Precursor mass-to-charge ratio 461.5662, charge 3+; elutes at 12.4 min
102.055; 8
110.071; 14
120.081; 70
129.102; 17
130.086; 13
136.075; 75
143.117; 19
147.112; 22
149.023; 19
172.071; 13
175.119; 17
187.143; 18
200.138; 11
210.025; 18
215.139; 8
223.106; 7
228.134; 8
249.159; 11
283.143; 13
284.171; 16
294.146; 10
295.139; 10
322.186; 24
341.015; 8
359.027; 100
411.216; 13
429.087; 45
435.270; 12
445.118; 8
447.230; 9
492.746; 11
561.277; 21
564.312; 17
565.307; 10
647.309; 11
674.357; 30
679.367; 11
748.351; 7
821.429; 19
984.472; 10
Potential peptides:
1) NGNIYFLNYHK | very strong, 99%
Precursor mass error: -0.8 ppm | Cleavages seen: 8 of 10 | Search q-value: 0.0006 | Source protein: WD40 repeat-containing protein (DDB_G0293070, Q54CB5) | Protein positions: 2420-2430 | Species: Dictyostelium discoideum | Observed mass: 1381.677 Da
Peak identities:
- immonium H, 110.071
- immonium F, 120.081
- y1-H2O, 129.102
- y1-NH3, 130.086
- immonium Y, 136.075
- y1, 147.112
- b2, 172.071
- NI-CO internal, 200.138
- NI internal, 228.134
- y2, 284.171
- y6^2, 411.216
- y3, 447.230
- y7^2, 492.746
- y4, 561.277
- y5, 674.357
- y6, 821.429

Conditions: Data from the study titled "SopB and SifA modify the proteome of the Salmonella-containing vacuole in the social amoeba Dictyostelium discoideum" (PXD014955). Species listed for the study: Dictyostelium discoideum and Salmonella enterica subsp. enterica serovar Typhimurium str. 14028S. Experimental condition: fraction: gel slice 1. Digestion was done with trypsin. Data were collected with HCD fragmentation on Q Exactive.